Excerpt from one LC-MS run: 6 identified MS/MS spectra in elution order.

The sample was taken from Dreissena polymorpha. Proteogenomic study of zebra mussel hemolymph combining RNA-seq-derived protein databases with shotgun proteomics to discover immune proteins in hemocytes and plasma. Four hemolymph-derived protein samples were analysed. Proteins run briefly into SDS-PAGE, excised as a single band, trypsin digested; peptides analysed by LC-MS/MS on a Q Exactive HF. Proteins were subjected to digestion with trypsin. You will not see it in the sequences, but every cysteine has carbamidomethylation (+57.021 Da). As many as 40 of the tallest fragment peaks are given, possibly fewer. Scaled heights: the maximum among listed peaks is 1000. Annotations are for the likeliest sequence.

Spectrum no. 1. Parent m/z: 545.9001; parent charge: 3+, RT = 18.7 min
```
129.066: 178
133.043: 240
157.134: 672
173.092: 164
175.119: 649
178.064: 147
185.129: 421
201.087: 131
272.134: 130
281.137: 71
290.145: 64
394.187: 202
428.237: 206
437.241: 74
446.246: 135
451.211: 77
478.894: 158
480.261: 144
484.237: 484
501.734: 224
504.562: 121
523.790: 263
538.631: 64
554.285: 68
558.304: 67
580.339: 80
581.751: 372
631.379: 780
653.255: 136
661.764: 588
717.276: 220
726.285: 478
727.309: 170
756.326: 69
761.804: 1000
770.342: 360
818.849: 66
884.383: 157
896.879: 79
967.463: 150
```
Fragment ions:
133.043  imm C(cam)
157.134  a(2)
173.092  internal AE-28
175.119  y(1)
185.129  b(2)
201.087  internal AE
272.134  y(2)-18
281.137  y(4)^2
290.145  y(2)
394.187  y(6)^2
428.237  y(3)-18
446.246  y(3)
451.211  y(7)^2
501.734  y(8)^2
581.751  y(9)^2
653.255  y(10)-17^2
661.764  y(10)^2
717.276  b(6)-18
726.285  y(11)^2
761.804  y(12)^2
770.342  y(6)-17
884.383  y(7)-17
Putative peptide: IAECCTNPEDRDR - 0.99
Molecular formula: C62H102N22O26S2
Precursor mass error: +0.5 ppm
Explained intensity: 68%
Bond coverage: 11 of 12
Order not shown by the fragments: P8-E9

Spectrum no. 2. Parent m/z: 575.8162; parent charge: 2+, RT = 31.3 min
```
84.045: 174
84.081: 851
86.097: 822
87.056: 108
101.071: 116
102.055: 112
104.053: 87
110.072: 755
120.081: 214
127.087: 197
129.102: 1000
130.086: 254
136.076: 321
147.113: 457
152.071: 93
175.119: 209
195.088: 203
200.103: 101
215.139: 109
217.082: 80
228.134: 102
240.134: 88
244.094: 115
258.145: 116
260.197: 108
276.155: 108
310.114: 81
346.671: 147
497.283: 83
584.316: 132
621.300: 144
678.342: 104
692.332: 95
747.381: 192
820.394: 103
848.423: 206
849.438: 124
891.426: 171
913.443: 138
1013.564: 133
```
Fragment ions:
84.045  imm Q-17
84.081  imm K-17
86.097  imm L/I
101.071  imm Q
110.072  imm H
129.102  y(1)-18
130.086  y(1)-17
147.113  y(1)
195.088  b(2)
260.197  y(2)
310.114  b(3)
346.671  b(7)^2
621.300  b(6)
692.332  b(7)
820.394  b(8)
891.426  b(9)
1013.564  y(10)
Putative peptide: HGDTPLAQAIK - 0.99
Molecular formula: C50H83N15O16
Precursor mass error: +3.1 ppm
Explained intensity: 64%
Bond coverage: 8 of 10
Order not shown by the fragments: T4-L6

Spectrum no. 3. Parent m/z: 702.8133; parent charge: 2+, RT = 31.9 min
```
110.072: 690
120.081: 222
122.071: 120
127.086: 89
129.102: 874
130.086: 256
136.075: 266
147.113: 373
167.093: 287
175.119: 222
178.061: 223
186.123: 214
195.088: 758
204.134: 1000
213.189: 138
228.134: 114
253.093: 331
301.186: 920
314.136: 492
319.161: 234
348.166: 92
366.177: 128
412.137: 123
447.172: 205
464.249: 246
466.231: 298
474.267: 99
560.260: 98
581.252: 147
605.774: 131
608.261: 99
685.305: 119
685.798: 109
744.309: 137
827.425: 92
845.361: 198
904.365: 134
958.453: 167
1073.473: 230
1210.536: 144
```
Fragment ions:
110.072  imm H
120.081  imm F
129.102  y(1)-18
130.086  y(1)-17
136.075  imm Y
147.113  y(1)
167.093  a(2)
186.123  y(2)-18
195.088  b(2)
204.134  y(2)
253.093  internal HD
314.136  b(3)-18
319.161  y(3)
366.177  internal HDI
447.172  b(4)
466.231  y(4)
560.260  b(5)
581.252  y(5)
605.774  y(10)^2
744.309  y(6)
845.361  y(7)
958.453  y(8)
1073.473  y(9)
1210.536  y(10)
Putative peptide: GHHDITYDFDGK - 0.99
Molecular formula: C62H85N17O21
Precursor mass error: +1.0 ppm
Explained intensity: 73%
Bond coverage: 10 of 11
Order not shown by the fragments: G1-H2

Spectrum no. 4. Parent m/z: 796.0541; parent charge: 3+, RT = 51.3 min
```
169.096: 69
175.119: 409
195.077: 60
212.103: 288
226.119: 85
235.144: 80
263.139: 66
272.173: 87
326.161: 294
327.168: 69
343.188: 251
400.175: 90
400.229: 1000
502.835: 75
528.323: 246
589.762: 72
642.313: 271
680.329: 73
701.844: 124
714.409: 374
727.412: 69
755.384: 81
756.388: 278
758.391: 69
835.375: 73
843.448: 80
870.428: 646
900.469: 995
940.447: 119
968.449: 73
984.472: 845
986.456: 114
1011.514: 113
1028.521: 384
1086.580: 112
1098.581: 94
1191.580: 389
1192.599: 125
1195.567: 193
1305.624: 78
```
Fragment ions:
169.096  internal PA
175.119  y(1)
212.103  internal NP
226.119  internal PQ
326.161  b(2)-17
343.188  b(2)
400.229  y(3)
528.323  y(4)
642.313  b(5)
701.844  y(11)^2
714.409  y(5)
843.448  y(6)
870.428  b(7)
900.469  y(7)
984.472  b(8)
1011.514  y(8)-17
1028.521  y(8)
1191.580  y(9)
1195.567  b(10)
1305.624  y(10)
Putative peptide: WRPAMIDNPNYQGEWKPQR - 0.99
Molecular formula: C107H156N32O29S
Precursor mass error: -1.3 ppm
Explained intensity: 79%
Bond coverage: 13 of 18
Order not shown by the fragments: W1-R2, P3-M5, I6-D7, P17-Q18

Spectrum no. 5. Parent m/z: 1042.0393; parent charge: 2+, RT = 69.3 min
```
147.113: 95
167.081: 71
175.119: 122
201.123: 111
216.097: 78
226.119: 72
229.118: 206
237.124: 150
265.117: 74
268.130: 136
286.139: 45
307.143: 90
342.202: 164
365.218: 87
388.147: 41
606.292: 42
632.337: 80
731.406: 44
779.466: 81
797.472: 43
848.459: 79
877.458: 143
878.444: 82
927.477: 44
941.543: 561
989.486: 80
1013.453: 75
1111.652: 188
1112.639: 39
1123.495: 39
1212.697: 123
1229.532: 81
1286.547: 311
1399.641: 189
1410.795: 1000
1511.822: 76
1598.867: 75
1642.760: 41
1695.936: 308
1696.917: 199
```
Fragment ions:
175.119  y(1)
201.123  internal IS
268.130  internal PST-18
286.139  internal PST
388.147  b(5)
632.337  y(5)
731.406  y(6)
848.459  y(16)^2
941.543  y(8)
1111.652  y(10)
1212.697  y(11)
1410.795  y(13)
1598.867  y(15)
1695.936  y(16)
Putative peptide: GGDSAPSTPTTGLPIVQISER - 0.99
Molecular formula: C88H147N25O33
Precursor mass error: +2.3 ppm
Explained intensity: 52%
Bond coverage: 9 of 20
Order not shown by the fragments: G1-A5, S7-T8, P9-T10, G12-L13, P14-I15, Q17-E20
Probable co-eluting peptide: EVIVDKIGGADETFEDFAK [z=2] - y(1) 147.113, b(2) 229.118, b(3) 342.202, y(3) 365.218, b(7) 797.472, y(11) 1229.532, y(12) 1286.547, y(13) 1399.641, y(15) 1642.760

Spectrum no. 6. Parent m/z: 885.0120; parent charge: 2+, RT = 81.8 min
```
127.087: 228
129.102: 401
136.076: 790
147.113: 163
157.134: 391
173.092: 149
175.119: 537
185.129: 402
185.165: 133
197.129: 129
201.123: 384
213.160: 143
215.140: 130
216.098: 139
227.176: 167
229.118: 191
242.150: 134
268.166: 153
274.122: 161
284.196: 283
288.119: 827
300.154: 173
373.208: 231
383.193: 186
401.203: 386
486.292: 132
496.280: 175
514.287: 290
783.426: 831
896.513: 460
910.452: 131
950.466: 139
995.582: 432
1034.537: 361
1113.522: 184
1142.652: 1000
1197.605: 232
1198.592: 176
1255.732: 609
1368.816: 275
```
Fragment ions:
173.092  b(2)
175.119  y(1)
185.165  internal VL-28
201.123  internal DI-28
213.160  internal VL
227.176  internal IL
229.118  internal DI
288.119  b(3)
300.154  internal ADI
373.208  a(4)
383.193  b(4)-18
401.203  b(4)
486.292  a(5)
496.280  b(5)-18
514.287  b(5)
783.426  y(6)
896.513  y(7)
995.582  y(8)
1142.652  y(9)
1255.732  y(10)
1368.816  y(11)
Putative peptide: TADILIFVLPHQFVR - 0.99
Molecular formula: C85H133N21O20
Precursor mass error: +3.3 ppm
Explained intensity: 62%
Bond coverage: 9 of 14
Order not shown by the fragments: T1-A2, P10-V14